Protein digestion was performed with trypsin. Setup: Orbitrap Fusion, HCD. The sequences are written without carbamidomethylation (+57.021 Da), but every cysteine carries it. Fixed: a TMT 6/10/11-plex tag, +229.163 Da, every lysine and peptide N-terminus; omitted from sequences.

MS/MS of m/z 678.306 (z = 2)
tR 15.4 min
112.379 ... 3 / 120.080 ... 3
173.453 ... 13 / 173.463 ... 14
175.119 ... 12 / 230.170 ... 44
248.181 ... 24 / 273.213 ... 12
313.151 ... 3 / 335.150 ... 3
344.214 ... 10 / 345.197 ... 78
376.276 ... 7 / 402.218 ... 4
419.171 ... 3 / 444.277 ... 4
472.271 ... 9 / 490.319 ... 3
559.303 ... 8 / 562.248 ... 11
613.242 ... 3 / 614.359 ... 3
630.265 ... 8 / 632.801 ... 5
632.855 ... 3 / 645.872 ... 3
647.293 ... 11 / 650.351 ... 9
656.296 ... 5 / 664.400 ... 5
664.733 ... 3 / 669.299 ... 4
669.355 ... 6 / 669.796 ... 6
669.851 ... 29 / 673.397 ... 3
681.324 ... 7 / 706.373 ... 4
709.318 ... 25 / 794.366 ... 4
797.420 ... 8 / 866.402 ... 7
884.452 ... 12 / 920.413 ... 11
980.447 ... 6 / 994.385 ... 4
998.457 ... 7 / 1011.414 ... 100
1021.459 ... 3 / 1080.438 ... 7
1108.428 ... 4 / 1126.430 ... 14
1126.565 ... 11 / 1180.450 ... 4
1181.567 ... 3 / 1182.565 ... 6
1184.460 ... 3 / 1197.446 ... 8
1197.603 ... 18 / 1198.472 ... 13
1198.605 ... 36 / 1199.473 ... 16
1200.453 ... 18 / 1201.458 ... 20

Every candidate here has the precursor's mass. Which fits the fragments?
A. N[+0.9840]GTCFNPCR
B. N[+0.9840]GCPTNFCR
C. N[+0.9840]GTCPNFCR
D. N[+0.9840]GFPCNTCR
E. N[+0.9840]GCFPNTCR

E, which is N[+0.9840]GCFPNTCR.

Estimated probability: 99%
Annotated peaks: 120.08 Imm-F | 175.12 y1 | 230.17 whole tag | 313.15 internal PNT | 335.15 y2 | 345.20 b1 | 402.22 b2 | 419.17 y3-NH3 | 562.25 b3 | 630.27 y5-NH3 | 647.29 y5 | 669.30 precursor-H2O++ | 669.80 precursor-NH3++ | 681.32 a4 | 709.32 b4 | 794.37 y6 | 920.41 b6 | 994.39 y8-NH3 | 1011.41 y8 | 1021.46 b7